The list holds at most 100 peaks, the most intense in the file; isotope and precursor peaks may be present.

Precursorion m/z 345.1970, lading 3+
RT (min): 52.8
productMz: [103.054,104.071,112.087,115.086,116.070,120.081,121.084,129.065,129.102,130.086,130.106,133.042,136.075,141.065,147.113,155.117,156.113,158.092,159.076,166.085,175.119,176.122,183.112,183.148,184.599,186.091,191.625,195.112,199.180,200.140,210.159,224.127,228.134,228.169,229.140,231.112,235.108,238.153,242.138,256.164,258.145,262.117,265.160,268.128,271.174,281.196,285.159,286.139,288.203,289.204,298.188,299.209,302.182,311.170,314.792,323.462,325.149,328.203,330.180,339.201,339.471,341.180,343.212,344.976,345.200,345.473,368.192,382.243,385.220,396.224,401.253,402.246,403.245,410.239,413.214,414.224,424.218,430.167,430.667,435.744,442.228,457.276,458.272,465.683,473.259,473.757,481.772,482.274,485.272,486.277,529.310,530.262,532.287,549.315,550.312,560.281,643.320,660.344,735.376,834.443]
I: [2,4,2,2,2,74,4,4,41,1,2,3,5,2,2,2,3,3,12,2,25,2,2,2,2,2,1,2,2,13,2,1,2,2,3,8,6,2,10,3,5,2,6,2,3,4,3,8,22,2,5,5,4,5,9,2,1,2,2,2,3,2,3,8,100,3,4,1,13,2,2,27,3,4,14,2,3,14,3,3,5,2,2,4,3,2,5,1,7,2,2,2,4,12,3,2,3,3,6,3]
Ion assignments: 175.119 y1; 288.203 y2; 402.246 y3; 549.315 y4; 735.376 y5; 368.192 y5(2+); 834.443 y6; 481.772 y7(2+); 200.140 b2; 299.209 b3; 485.272 b4; 158.092 y1-17; 271.174 y2-17; 385.220 y3-17; 532.287 y4-17; 473.259 y7-17(2+); 183.112 b2-17; 281.196 b3-18; 457.276 a4; 345.200 p(3+); 228.134 NI internal; 228.169 KV internal; 258.145 VE[+57.0215]-28 internal; 262.117 FN internal; 268.128 VE[+57.0215]-18 internal; 286.139 VE[+57.0215] internal; 112.087 immonium R-17; 120.081 immonium F; 121.084 immonium F iso1; 176.122 y1 iso1; 289.204 y2 iso1; 403.245 y3 iso1; 473.757 y7-17(2+) iso1; 482.274 y7(2+) iso1; 486.277 b4 iso1
Proposed peptides:
1. AKVE[+57.0215]FNIR, 90%
Mods: carbamidomethylation on E4 | Intensity explained: 59% | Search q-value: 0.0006 | Taxon: Homo sapiens | Neutral mass: 1032.569 Da | Stretches of unproven order: none

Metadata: Taxon: Homo sapiens. The sample: material: CD4+ T helper cells (TH0 culture); treatment: UV crosslinking; extract: oligo-dT RNA interactome capture eluate, RNase treated. The digesting enzyme was trypsin. Run on Q Exactive HF, fragmented with HCD.